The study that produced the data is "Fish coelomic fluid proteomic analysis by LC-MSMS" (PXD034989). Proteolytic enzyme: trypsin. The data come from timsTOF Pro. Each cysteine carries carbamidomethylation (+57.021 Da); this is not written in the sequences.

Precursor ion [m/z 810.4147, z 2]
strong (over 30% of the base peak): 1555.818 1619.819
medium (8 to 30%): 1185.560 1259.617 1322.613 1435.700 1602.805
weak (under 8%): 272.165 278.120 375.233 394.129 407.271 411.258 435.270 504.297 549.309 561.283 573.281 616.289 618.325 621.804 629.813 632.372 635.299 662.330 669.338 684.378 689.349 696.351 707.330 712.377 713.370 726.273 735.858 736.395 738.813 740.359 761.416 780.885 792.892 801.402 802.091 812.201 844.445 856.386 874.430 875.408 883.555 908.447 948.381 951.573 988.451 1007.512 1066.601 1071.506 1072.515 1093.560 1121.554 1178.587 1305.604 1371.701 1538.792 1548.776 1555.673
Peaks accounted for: 375.233 y3 +TVR, 632.372 y6 +GSI, 761.416 y7 +E, 908.447 y8 +M[+15.9949], 1071.506 y9 +Y, 1185.560 y10 +N, 1322.613 y11 +H, 1435.700 y12 +L, 1548.776 y13 +I, 435.270 b4, 549.309 b5 +N, 712.377 b6 +Y, 988.451 b8 +M[+15.9949]E, 844.445 y8-CH4SO, 1007.512 y9-CH4SO, 1121.554 y10-CH4SO, 1371.701 y12-CH4SO, 684.378 a6, 801.402 parent-H2O++, 1619.819 parent, 1072.515 y9 13C
Possible sequences:
* AILHNYM[+15.9949]EGSITVR: firm, 99%
PTMs: oxidation on M7; Elemental formula: C70H114N20O22S; Theoretical neutral mass: 1618.8137 Da; Precursor error: +0.7 ppm; Explained intensity: 64%; Bond coverage: 9 of 13; Measured neutral mass: 1618.815 Da